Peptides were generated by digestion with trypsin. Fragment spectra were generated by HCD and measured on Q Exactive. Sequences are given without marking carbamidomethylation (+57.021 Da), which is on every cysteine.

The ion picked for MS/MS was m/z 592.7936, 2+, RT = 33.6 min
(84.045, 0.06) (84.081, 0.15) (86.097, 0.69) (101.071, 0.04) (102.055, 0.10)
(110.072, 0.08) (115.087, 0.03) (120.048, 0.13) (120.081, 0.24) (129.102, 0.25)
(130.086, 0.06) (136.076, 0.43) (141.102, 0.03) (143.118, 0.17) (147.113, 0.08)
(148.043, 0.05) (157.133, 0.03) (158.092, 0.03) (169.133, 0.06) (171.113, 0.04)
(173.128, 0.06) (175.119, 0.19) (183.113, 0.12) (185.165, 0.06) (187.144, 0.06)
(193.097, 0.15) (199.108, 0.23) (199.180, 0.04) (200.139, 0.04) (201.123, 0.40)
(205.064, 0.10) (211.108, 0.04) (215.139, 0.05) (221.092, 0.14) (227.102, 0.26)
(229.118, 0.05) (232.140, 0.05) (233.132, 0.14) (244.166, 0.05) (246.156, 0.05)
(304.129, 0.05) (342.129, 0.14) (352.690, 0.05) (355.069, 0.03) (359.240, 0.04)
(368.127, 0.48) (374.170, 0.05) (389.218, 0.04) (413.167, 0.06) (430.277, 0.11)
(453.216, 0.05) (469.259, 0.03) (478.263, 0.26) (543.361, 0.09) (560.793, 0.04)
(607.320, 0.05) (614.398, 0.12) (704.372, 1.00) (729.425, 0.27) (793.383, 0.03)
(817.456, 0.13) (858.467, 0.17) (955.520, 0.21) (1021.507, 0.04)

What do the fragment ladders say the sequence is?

The 2+ precursor ion, m/z 592.7936, has neutral mass 1183.573 Da.

y series from the C-terminal end, starting value H2O + H+ (19.018):
y1 175.119: +156.101 = R
y2 232.140: +57.021 = G
y? 607.320: +375.180 = residues left unassigned
y? 704.372: +97.052 = P
y? 817.456: +113.084 = L/I
y? 1021.507: +204.051 = a gap that may be G + M(+15.99) (this step gives no order)
The last y ion falls 163.07 short of MH+, which corresponds to Y

b ladder as read from the N-terminus, with a proton (1.007) as the base:
b2 221.092: +220.085 = a gap that may be G + Y (this step gives no order)
b3 368.127: +147.035 = M(+15.99)

Across the two ladders, b 221.092 to the complement of y 1021.507: 57.01 = G

Reading, N- to C-terminus: YGM(ox)LP(375.180 Da)GR (unresolved stretches are given as masses). L is written for L/I.

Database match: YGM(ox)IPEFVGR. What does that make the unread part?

EFV accounts for the 375.180 gap (calc. 375.179).
Calculated mass 1183.570 Da; observed 1183.573 Da.

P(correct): 0.99
Peaks accounted for:
ion	m/z
y_1	175.119
y_2	232.140
y_5	607.320
y_6	704.372
y_6++	352.690
y_7	817.456
y_9	1021.507
b_2	221.092
b_3	368.127
y_1-NH3	158.092
b_3-CH4SO	304.129
a_2	193.097
parent-CH4SO++	560.793
int(PE-CO)	199.108
int(GM(ox))	205.064
int(PE)	227.102
int(PEF)	374.170
immonium E-H2O	84.045
immonium L/I	86.097
immonium E	102.055
immonium F	120.081
immonium Y	136.076